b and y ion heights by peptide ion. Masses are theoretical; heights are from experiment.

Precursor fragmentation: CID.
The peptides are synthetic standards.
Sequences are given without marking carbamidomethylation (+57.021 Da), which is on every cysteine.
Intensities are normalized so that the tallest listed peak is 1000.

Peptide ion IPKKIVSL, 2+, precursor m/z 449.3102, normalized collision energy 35
211.144   30 = b2
219.134   60 = y2
318.202   20 = y3
339.239   10 = b3
344.242   110 = y6++
383.763   110 = b7++
392.768   1000 = y7++
431.286   30 = y4
559.381   30 = y5
580.418   10 = b5
679.487   70 = b6
687.476   100 = y6
766.519   20 = b7
784.529   140 = y7

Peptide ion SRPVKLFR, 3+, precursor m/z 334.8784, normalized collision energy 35
171.100   10 = b3++
175.119   80 = y1
218.139   330 = y3++
244.140   110 = b2
282.187   90 = y4++
284.682   100 = b5++
322.187   710 = y2
341.193   180 = b3
380.247   110 = y6++
414.758   20 = b7++
435.271   1000 = y3
440.262   750 = b4
458.298   40 = y7++
563.366   70 = y4
568.357   290 = b5

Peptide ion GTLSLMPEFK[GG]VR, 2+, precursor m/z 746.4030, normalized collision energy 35
274.187   10 = y2
359.193   10 = b4
445.248   40 = y6++
472.277   70 = b5
510.768   30 = y7++
516.325   30 = y3
567.310   180 = y8++
603.317   90 = b6
610.826   50 = y9++
663.394   30 = y4
667.368   30 = y10++
717.892   20 = y11++
792.436   20 = y5
889.489   1000 = y6
1020.530   290 = y7
1133.614   40 = y8
1218.619   10 = b10
1220.646   20 = y9
1317.687   20 = b11

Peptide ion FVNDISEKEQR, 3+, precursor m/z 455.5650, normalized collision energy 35
175.119   10 = y1
247.144   50 = b2
303.178   30 = y2
361.187   20 = b3
388.698   30 = y6++
432.220   10 = y3
445.241   100 = y7++
476.214   20 = b4
502.754   20 = y8++
531.759   20 = b9++
560.315   1000 = y4
609.310   140 = y10++

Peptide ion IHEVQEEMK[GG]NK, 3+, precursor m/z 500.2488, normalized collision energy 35
147.113   22 = y1
240.134   11 = b4++
251.150   281 = b2
252.150   56 = y3++
261.156   315 = y2
304.164   213 = b5++
317.671   202 = y4++
368.685   225 = b6++
380.193   225 = b3
382.192   79 = y5++
433.206   449 = b7++
446.713   101 = y6++
479.261   472 = b4
503.294   67 = y3
510.743   34 = y7++
560.277   45 = y8++
607.320   528 = b5
619.795   360 = b9++
624.798   315 = y9++
634.334   1000 = y4
676.817   90 = b10++
693.328   382 = y10++
736.362   393 = b6
763.377   303 = y5
865.405   348 = b7
892.419   169 = y6
996.445   67 = b8

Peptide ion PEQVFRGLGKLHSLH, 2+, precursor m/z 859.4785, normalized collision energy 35
269.161   20 = y2
355.161   50 = b3
356.193   70 = y3
454.230   20 = b4
493.252   90 = y4
556.814   10 = b10++
601.298   20 = b5
606.336   90 = y5
681.886   110 = b12++
725.402   110 = b13++
734.431   30 = y6
746.431   180 = y13++
757.399   120 = b6
781.944   860 = b14++
791.452   1000 = y7
810.952   40 = y14++
814.421   50 = b7
904.536   20 = y8
927.505   190 = b8
961.558   80 = y9
984.526   60 = b9
1112.621   240 = b10
1117.659   30 = y10
1225.705   170 = b11
1264.727   40 = y11
1362.764   180 = b12
1363.796   90 = y12
1449.796   30 = b13
1562.880   170 = b14

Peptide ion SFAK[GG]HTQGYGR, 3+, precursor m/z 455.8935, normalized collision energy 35
235.108   110 = b2
306.145   20 = b3
341.169   40 = y6++
393.698   20 = b6++
395.204   10 = y3
409.699   70 = y7++
452.225   20 = y4
530.768   150 = y8++
548.283   40 = b4
566.286   1000 = y9++
580.284   20 = y5
639.821   20 = y10++
681.331   20 = y6
685.342   20 = b5
818.390   20 = y7

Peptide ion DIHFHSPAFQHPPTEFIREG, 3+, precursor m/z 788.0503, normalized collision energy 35
257.126   10 = b4++
361.183   20 = y3
366.177   140 = b3
426.217   20 = y7++
474.267   60 = y4
513.246   140 = b4
523.269   520 = y9++
526.751   60 = b9++
590.780   100 = b10++
591.799   100 = y10++
621.336   80 = y5
650.305   190 = b5
655.828   30 = y11++
659.310   200 = b11++
737.337   100 = b6
750.378   1000 = y6
756.363   50 = b13++
764.881   30 = y13++
806.886   10 = b14++
813.407   300 = y14++
851.426   60 = y7
856.923   450 = y15++
871.408   40 = b15++
905.426   20 = b8
925.453   680 = y16++
944.942   20 = b16++
948.479   170 = y8
998.987   440 = y17++
1001.484   30 = b17++
1045.531   760 = y9
1052.495   50 = b9
1067.516   40 = y18++
1079.535   20 = b18++
1180.553   170 = b10
1182.590   110 = y10
1317.612   190 = b11

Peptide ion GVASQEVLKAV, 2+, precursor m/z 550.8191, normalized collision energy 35
189.123   130 = y2
228.134   20 = b3
315.166   10 = b4
317.218   170 = y3
430.302   60 = y4
437.256   20 = y8++
443.225   40 = b5
456.761   610 = b9++
472.774   60 = y9++
492.280   1000 = b10++
522.308   160 = y10++
529.371   90 = y5
572.267   20 = b6
658.413   20 = y6
671.336   60 = b7
784.420   310 = b8
786.472   20 = y7
873.504   20 = y8
912.515   390 = b9
944.541   20 = y9
983.552   140 = b10

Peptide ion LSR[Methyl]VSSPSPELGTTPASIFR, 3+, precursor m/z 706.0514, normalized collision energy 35
322.187   50 = y2
345.700   80 = y6++
371.240   10 = b3
396.224   20 = y7++
414.732   20 = b8++
435.271   30 = y3
446.748   20 = y8++
463.259   20 = b9++
470.309   20 = b4
475.259   80 = y9++
522.303   170 = y4
527.780   340 = b10++
531.801   60 = y10++
557.341   40 = b5
584.322   550 = b11++
593.341   40 = y5
596.322   10 = y11++
612.833   340 = b12++
644.373   250 = b6
663.357   240 = b13++
688.364   130 = y13++
690.393   1000 = y6
713.880   20 = b14++
736.891   20 = y14++
741.425   10 = b7
762.407   10 = b15++
780.407   20 = y15++
791.441   200 = y7
797.925   30 = b16++
823.923   20 = y16++
828.457   460 = b8
841.441   30 = b17++
873.457   20 = y17++
892.489   200 = y8
897.983   60 = b18++
949.510   410 = y9
971.518   30 = b19++
1002.031   20 = y19++
1054.553   160 = b10
1062.594   40 = y10
1167.637   80 = b11
1224.658   30 = b12
1426.754   20 = b14

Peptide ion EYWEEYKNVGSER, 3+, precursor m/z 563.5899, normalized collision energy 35
274.145   20 = y5++
293.113   10 = b2
304.162   20 = y2
331.167   20 = y6++
391.194   90 = y3
395.214   50 = y7++
448.215   1000 = y4
476.746   130 = y8++
514.722   20 = b7++
541.267   190 = y9++
547.283   80 = y5
605.789   190 = y10++
608.235   20 = b4
621.277   50 = b9++
649.788   10 = b10++
661.326   80 = y6
698.828   170 = y11++
737.278   10 = b5
780.360   20 = y12++
900.341   10 = b6

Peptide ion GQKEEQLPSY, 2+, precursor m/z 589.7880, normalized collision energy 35
182.081   20 = y1
186.087   20 = b2
269.113   70 = y2
314.182   20 = b3
366.166   940 = y3
443.225   30 = b4
455.735   40 = b8++
479.250   290 = y4
499.251   80 = b9++
572.267   160 = b5
607.309   30 = y5
700.326   250 = b6
736.351   20 = y6
813.410   1000 = b7
865.394   40 = y7
910.463   10 = b8
993.489   70 = y8
997.495   40 = b9